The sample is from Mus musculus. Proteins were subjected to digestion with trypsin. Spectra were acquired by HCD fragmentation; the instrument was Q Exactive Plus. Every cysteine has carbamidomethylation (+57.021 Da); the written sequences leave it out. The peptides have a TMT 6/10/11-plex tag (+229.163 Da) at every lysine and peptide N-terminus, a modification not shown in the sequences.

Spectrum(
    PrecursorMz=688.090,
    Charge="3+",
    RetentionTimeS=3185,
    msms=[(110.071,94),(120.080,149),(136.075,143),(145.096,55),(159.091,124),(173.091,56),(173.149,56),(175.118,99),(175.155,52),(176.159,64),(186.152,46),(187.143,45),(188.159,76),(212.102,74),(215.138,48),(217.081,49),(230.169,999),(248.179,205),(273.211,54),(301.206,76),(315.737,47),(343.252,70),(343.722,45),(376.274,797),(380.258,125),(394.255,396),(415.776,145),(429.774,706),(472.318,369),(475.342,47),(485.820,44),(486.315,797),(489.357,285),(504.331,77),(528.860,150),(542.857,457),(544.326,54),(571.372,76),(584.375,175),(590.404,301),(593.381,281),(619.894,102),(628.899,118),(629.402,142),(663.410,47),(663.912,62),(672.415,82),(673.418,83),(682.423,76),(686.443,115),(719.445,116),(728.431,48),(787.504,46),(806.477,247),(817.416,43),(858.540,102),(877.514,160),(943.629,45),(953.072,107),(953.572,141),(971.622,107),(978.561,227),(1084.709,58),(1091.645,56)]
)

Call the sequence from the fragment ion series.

Precursor neutral mass is 2061.248 Da (m/z 688.090, charge state 3+).

y series, read from the C-terminus, beginning at water plus a proton (19.018):
y1 376.274: +357.256 = K(+229.16)
y2 489.357: +113.083 = L/I
y3 590.404: +101.047 = T
y4 719.445: +129.041 = E
y5 806.477: +87.032 = S
y6 877.514: +71.037 = A
y7 978.561: +101.047 = T
y8 1091.645: +113.084 = L/I
Final y -> MH+: 970.61 = residues left unassigned

For the b series, read from the N-terminus and start from a proton (1.007):
b1 301.206: +300.199 = A with the terminal +229.16
b3 787.504: +486.298 = possibly E + K(+229.16)
b4 858.540: +71.036 = A
b5 971.622: +113.082 = L/I
b6 1084.709: +113.087 = L/I

The steps fix A[486.298 Da]ALLTASETLK, where a mass stands for residues that they leave open. Any L could be I.

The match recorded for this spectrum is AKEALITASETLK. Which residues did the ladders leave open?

Gap 486.298 -> K[+229.1629]E (486.300)
The whole peptide comes to 2061.265 Da, against 2061.248 measured.

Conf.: confident
Assigned peaks:
230.169 intact tag
486.315 b5^2+
376.274 y1
429.774 b4^2+
542.857 b6^2+
394.255 b3^2+
590.404 y3
489.357 y2
593.381 b7^2+
806.477 y5
978.561 y7
584.375 b7-H2O^2+
877.514 y6
629.402 b8^2+ isotope
628.899 b8^2+
719.445 y4
971.622 b5
619.894 b8-H2O^2+
858.540 b4
672.415 b9^2+
301.206 b1
682.423 parent-NH3^3+
663.912 b9-H2O^2+ isotope
1084.709 b6
1091.645 y8
173.091 internal-TA
145.096 internal-TA-CO
273.211 a1
217.081 internal-SE
215.138 internal-IT
663.410 b9-H2O^2+
787.504 b3
943.629 a5
187.143 internal-IT-CO